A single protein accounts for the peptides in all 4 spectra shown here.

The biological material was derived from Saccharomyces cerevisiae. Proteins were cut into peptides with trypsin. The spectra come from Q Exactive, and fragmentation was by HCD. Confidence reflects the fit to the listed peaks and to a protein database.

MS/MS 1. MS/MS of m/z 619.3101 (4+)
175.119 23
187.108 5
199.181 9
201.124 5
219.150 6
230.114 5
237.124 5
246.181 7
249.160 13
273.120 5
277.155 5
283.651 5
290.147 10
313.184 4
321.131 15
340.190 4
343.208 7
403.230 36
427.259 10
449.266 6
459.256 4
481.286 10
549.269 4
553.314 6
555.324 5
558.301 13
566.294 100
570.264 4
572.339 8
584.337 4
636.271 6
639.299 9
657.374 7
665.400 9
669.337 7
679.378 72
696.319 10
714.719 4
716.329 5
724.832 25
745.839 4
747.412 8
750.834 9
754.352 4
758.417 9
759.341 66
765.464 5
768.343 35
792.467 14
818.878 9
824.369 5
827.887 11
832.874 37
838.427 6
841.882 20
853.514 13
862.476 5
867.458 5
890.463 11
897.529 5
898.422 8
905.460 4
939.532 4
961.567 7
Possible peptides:
* VFDAHVVHQDENGSFLLYIDR (99%)
Fragment assignments: 175.119 is y1, 219.150 is a2, 249.160 is internal LY-CO, 273.120 is y2-NH3, 277.155 is internal LY, 283.651 is y4^2, 290.147 is y2, 340.190 is y5^2, 403.230 is y3, 549.269 is y4-NH3, 566.294 is y4, 570.264 is b5, 639.299 is b11^2, 669.337 is b6, 679.378 is y5, 696.319 is b12^2, 724.832 is b13^2, 759.341 is b14-H2O^2, 768.343 is b14^2, 792.467 is y6, 832.874 is b15-H2O^2, 841.882 is b15^2, 898.422 is b16^2, 905.460 is b8, 939.532 is y7

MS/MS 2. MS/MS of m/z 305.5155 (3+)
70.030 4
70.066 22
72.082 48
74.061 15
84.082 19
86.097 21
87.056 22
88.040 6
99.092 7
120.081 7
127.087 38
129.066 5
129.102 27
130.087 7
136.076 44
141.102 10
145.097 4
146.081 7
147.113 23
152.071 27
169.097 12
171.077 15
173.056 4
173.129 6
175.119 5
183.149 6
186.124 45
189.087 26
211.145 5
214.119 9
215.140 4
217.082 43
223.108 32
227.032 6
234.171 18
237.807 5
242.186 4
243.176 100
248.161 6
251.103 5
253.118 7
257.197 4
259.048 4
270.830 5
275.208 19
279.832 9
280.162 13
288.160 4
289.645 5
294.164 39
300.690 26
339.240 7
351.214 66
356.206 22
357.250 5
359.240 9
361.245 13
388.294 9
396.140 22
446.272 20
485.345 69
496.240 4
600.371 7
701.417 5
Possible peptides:
* NVTDPIKK (99%)
Fragment assignments: 70.066 is immonium P, 72.082 is immonium V, 74.061 is y1^2, 84.082 is immonium K-NH3, 86.097 is immonium L/I, 87.056 is a1, 88.040 is immonium D, 129.102 is y1-H2O, 130.087 is y1-NH3, 147.113 is y1, 183.149 is internal PI-CO, 186.124 is a2, 189.087 is internal TD-CO, 211.145 is internal PI, 214.119 is b2, 217.082 is internal TD, 242.186 is internal IK, 243.176 is y4^2, 257.197 is y2-H2O, 275.208 is y2, 300.690 is y5^2, 339.240 is internal PIK, 351.214 is y6^2, 388.294 is y3, 485.345 is y4, 600.371 is y5, 701.417 is y6

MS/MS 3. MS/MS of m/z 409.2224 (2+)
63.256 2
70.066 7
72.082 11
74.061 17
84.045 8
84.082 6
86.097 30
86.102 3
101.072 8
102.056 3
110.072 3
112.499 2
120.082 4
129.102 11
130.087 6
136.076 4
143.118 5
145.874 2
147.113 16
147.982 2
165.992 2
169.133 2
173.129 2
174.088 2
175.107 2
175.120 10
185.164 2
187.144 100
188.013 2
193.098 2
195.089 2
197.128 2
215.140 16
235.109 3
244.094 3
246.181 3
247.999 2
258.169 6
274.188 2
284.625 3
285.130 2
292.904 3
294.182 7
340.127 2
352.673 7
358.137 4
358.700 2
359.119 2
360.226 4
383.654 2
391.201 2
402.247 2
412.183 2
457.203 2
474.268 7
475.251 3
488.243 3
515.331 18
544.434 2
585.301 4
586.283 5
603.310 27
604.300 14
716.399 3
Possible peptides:
* TLENNVK (90%)
Fragment assignments: 72.082 is immonium V, 74.061 is a1, 84.045 is immonium E-H2O, 84.082 is immonium K-NH3, 86.097 is immonium L/I, 102.056 is immonium E, 129.102 is y1-H2O, 130.087 is y1-NH3, 147.113 is y1, 187.144 is a2, 197.128 is b2-H2O, 215.140 is b2, 244.094 is internal EN, 246.181 is y2, 340.127 is internal ENN-H2O, 358.137 is internal ENN, 358.700 is y6^2, 360.226 is y3, 457.203 is internal ENNV, 474.268 is y4, 585.301 is y5-H2O, 586.283 is y5-NH3, 603.310 is y5, 716.399 is y6

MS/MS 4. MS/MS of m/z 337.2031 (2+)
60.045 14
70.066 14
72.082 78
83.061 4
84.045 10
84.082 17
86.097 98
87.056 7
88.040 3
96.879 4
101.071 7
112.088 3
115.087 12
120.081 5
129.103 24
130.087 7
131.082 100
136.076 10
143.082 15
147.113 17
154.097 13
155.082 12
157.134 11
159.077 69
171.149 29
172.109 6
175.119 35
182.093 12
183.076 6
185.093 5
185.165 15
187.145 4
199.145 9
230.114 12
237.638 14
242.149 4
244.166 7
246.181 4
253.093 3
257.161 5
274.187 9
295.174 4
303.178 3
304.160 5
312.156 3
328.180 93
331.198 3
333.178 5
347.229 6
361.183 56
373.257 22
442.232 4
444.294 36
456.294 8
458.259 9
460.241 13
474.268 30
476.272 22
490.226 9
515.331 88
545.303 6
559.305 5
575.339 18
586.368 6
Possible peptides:
* SAAAVVR (99%)
Fragment assignments: 60.045 is a1, 72.082 is immonium V, 112.088 is immonium R-NH3, 131.082 is a2, 159.077 is b2, 175.119 is y1, 230.114 is b3, 242.149 is internal AAV, 257.161 is y2-NH3, 274.187 is y2, 373.257 is y3, 444.294 is y4, 515.331 is y5, 586.368 is y6

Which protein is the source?
3-isopropylmalate dehydratase (LEU1, P07264).

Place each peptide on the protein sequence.
VFDAHVVHQDENGSFLLYIDR (16-36), TLENNVK (98-104), NVTDPIKK (322-329), SAAAVVR (370-376).

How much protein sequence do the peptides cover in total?
covered=43; length=779 residues; coverage=6%